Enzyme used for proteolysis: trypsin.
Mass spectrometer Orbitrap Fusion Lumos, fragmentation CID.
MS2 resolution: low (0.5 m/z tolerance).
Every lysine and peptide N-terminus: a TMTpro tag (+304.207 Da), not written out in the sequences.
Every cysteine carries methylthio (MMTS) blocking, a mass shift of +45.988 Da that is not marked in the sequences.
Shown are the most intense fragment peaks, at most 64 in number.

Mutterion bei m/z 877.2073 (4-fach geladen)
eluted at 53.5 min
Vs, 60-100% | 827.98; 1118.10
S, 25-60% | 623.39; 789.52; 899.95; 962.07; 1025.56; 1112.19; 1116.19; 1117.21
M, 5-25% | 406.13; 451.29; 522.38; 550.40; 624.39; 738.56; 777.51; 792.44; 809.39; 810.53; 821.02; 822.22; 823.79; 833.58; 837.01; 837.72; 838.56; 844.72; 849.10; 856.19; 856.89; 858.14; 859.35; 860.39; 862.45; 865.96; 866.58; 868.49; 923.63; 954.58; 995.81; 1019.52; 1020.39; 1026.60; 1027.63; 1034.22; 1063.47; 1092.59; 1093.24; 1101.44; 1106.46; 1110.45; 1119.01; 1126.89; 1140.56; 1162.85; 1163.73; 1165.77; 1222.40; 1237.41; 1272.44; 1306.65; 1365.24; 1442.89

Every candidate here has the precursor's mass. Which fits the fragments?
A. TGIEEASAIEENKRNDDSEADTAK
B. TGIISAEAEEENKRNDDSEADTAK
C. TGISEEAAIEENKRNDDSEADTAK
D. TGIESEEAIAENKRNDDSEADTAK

It is C, TGISEEAAIEENKRNDDSEADTAK.

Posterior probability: 0.99
Marked peaks: 406.13 b1 | 451.29 y1 | 522.38 y2 | 623.39 y3 | 624.39 y3 13C | 738.56 y4 | 789.52 b16 3+ | 809.39 y5 | 827.98 b17 3+ | 862.45 y18 3+ | 962.07 b21 3+ | 1019.52 b23 3+ | 1025.56 y7 | 1026.60 y7 13C | 1034.22 y23 3+ | 1063.47 b8 | 1117.21 b15-H2O 2+ | 1140.56 y8 | 1165.77 y15 2+ | 1222.40 y16 2+